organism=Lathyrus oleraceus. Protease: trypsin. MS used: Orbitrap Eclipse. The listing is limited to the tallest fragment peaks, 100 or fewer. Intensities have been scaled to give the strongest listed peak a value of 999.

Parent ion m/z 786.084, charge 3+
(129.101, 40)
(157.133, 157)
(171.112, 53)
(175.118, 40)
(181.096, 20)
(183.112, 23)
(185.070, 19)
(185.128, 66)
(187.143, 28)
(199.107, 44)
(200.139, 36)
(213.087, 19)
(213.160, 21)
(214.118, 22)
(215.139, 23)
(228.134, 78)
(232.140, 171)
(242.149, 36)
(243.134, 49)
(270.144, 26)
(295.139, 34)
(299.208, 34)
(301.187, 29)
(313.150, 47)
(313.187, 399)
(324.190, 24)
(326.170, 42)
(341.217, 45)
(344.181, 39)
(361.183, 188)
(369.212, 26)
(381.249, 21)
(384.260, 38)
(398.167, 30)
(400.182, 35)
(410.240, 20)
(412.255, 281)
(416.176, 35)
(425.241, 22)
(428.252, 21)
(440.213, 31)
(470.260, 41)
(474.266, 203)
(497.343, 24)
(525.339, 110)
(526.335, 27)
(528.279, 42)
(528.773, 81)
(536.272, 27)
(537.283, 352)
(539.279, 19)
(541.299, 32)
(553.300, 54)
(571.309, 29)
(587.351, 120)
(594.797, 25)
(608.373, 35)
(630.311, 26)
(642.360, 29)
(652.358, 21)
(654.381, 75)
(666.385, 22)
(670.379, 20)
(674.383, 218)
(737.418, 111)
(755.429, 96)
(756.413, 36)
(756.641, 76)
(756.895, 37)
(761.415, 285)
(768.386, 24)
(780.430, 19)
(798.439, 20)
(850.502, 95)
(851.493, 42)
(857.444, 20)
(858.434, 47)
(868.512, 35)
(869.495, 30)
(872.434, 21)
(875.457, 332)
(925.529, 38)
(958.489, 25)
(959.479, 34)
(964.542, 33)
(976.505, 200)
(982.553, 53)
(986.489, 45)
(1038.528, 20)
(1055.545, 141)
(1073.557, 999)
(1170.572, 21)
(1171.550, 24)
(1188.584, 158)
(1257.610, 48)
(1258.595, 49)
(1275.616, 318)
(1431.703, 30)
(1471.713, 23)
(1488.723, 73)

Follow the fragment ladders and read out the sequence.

Precursor (3+) at m/z 786.084: neutral mass 2355.230 Da.

y-ion ladder, read starting at the C-terminus, from H2O plus a proton (19.018):
y1 175.118: +156.100 = R
y2 232.140: +57.022 = G
y3 361.183: +129.043 = E
y4 474.266: +113.083 = L/I
y5 587.351: +113.085 = L/I
y6 674.383: +87.032 = S
y7 761.415: +87.032 = S
y8 875.457: +114.042 = N
y9 976.505: +101.048 = T
y10 1073.557: +97.052 = P
y11 1188.584: +115.027 = D
y12 1275.616: +87.032 = S
y 1431.703: +156.087 = a mass that would fit R, or G + V
y 1488.723: +57.020 = G
Subtracting the last y ion from MH+: 867.51 = a gap that this step does not resolve

With a proton (1.007) as the starting point, the b ladder from the N-terminus reads:
b2 185.128: +184.121 = a mass that would fit A + L/I
b3 313.187: +128.059 = Q
b4 412.255: +99.068 = V
b5 525.339: +113.084 = L/I
b6 654.381: +129.042 = E
b7 755.429: +101.048 = T
b8 868.512: +113.083 = L/I
b9 925.529: +57.017 = G
b10 982.553: +57.024 = G

Joining the ladders at b 982.553 and y 1275.616: 99.08 = V

Together the steps give {184.121}QVLETLGGVSDPTNSSLLEGR, with each open stretch written as its mass. L stands for leucine or isoleucine, which have the same mass.

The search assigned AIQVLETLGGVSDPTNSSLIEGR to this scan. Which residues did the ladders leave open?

184.121: AI, 184.121 by calculation
The whole peptide comes to 2355.228 Da, against 2355.230 measured.

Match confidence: almost certain, 99%
Peaks accounted for: y_10+ = 1073.557, b_3+ = 313.187, y_10++ = 537.283, y_8+ = 875.457, y_12+ = 1275.616, y_7+ = 761.415, b_4+ = 412.255, y_6+ = 674.383, y_4+ = 474.266, y_9+ = 976.505, y_3+ = 361.183, y_2+ = 232.140, y_11+ = 1188.584, a_2+ = 157.133, y_10-H2O+ = 1055.545, y_5+ = 587.351, b_7-H2O+ = 737.418, b_5+ = 525.339, b_7+ = 755.429, b_8-H2O+ = 850.502, y_10-NH3++ = 528.773, QV internal = 228.134, b_6+ = 654.381, y_15+ = 1488.723, b_2+ = 185.128, b_10+ = 982.553, LG internal = 171.112, LE internal = 243.134, y_12-NH3+ = 1258.595, y_12-H2O+ = 1257.610, PTN internal = 313.150, y_8-NH3+ = 858.434, IQV internal = 341.217, PT internal = 199.107, b_8-NH3+ = 851.493, LET-H2O internal = 326.170, y_10-H2O++ = 528.279, QVLE internal = 470.260, y_1+ = 175.118, LET internal = 344.181, b_9+ = 925.529, a_4+ = 384.260, QV-CO internal = 200.139, IQ internal = 242.149, PTNS internal = 400.182, b_8+ = 868.512, y_9-NH3+ = 959.479, PTN-H2O internal = 295.139, b_10-H2O+ = 964.542, y_14+ = 1431.703, TL-CO internal = 187.143, y_9-H2O+ = 958.489, y_11++ = 594.797, a_5+ = 497.343, y_11-NH3+ = 1171.550, TL internal = 215.139, y_15-NH3+ = 1471.713, GGV internal = 214.118, y_11-H2O+ = 1170.572, VL internal = 213.160, y_3++ = 181.096, y_8-H2O+ = 857.444, DP internal = 213.087